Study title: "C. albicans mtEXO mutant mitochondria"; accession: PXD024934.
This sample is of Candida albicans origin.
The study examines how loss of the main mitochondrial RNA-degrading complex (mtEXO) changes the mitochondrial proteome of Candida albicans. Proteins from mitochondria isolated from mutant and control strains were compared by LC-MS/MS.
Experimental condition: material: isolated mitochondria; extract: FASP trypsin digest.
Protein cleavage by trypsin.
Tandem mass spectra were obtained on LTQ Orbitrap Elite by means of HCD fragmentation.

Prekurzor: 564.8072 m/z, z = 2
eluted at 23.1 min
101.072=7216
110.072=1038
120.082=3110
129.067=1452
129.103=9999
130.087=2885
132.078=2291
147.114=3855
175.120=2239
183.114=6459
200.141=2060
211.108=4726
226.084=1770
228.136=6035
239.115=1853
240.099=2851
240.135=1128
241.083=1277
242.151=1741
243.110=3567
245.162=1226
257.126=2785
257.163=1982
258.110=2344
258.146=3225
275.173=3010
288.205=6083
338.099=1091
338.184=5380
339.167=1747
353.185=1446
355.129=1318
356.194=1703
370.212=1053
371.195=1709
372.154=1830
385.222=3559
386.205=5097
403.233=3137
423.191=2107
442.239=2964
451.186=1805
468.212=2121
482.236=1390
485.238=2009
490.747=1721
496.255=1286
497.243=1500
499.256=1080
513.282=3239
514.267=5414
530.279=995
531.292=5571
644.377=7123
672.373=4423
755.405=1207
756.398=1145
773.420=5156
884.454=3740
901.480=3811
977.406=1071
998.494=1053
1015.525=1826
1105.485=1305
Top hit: LNQEIQQQK
Conf.: near certain, 99%
Not ruled out: none
PTMs: none | Chemical formula: C47H81N15O17 | Precursor mass error: +5.6 ppm | Intensity explained: 73% | Source protein: Golgi to ER traffic protein 1 (GET1, Q5ACW6) | Protein positions: 96-104 | Taxon: Candida albicans | Order taken from the database: none
Peak assignments:
129.103 → y(1)-18
101.072 → Imm-Q
644.377 → y(5)
228.136 → b(2)
531.292 → y(4)
514.267 → y(4)-17
338.184 → b(3)-18
773.420 → y(6)
386.205 → y(3)-17
211.108 → b(2)-17
147.114 → y(1)
901.480 → y(7)
884.454 → y(7)-17
243.110 → int. NQ
385.222 → y(3)-18
513.282 → y(4)-18
258.146 → y(2)-17
403.233 → y(3)
275.173 → y(2)
442.239 → y(7)-18^2+
130.087 → y(1)-17
240.099 → int. QE-18
257.126 → int. QQ
258.110 → int. QE
468.212 → b(4)-17
200.141 → a(2)
485.238 → b(4)
257.163 → y(2)-18
372.154 → int. NQE
1015.525 → y(8)
339.167 → b(3)-17
242.151 → int. IQ
371.195 → int. QEI
356.194 → b(3)
353.185 → int. QEI-18
755.405 → y(6)-18
756.398 → y(6)-17
499.256 → y(8)-18^2+
370.212 → int. IQQ
998.494 → y(8)-17